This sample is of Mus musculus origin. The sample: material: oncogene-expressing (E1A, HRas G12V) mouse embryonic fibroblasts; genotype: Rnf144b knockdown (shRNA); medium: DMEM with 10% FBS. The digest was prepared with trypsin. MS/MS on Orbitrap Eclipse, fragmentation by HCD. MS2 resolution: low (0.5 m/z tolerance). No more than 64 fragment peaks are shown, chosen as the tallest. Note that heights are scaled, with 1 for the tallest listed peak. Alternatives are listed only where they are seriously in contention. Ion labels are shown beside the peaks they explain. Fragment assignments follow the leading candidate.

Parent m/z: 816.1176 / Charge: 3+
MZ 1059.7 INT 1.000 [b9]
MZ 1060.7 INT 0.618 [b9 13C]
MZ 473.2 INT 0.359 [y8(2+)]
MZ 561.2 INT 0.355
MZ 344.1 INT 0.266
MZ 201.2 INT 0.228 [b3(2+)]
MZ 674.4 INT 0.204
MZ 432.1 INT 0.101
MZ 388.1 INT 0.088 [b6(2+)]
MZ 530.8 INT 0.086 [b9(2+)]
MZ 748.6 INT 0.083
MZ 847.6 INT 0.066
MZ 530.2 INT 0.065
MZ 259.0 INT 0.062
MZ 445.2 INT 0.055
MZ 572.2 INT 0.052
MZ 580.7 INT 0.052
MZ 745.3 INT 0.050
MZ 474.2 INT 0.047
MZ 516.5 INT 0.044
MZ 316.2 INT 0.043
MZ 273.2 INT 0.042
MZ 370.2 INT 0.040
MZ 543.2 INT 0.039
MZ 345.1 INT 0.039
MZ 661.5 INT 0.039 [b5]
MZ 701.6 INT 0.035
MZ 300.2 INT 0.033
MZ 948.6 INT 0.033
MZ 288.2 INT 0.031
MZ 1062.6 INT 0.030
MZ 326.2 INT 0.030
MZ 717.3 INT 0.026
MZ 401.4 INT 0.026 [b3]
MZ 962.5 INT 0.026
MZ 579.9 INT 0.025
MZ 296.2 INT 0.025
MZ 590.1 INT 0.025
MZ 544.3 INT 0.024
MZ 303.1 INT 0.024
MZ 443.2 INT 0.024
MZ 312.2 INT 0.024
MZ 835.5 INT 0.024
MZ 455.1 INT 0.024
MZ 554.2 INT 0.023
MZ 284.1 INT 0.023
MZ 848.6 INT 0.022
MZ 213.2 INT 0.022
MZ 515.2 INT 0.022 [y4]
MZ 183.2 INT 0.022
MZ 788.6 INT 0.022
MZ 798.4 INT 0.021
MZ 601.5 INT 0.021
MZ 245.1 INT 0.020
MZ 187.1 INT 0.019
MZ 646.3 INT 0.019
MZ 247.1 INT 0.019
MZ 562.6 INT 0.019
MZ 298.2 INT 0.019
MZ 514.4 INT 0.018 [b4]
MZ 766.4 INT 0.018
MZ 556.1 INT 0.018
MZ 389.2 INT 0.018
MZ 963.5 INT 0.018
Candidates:
1) WTLIM(+15.99)LTALNNTLVEDSVKIR: 98%
Modified residues: oxidation on M5
Calculated monoisotopic mass: 2445.3301 Da
Explained intensity: 50%
Protein match: Serine-protein kinase ATM (Atm, Q62388)
Precursor neutral mass: 2445.331 Da
Peptide ends: one end was not made by the enzyme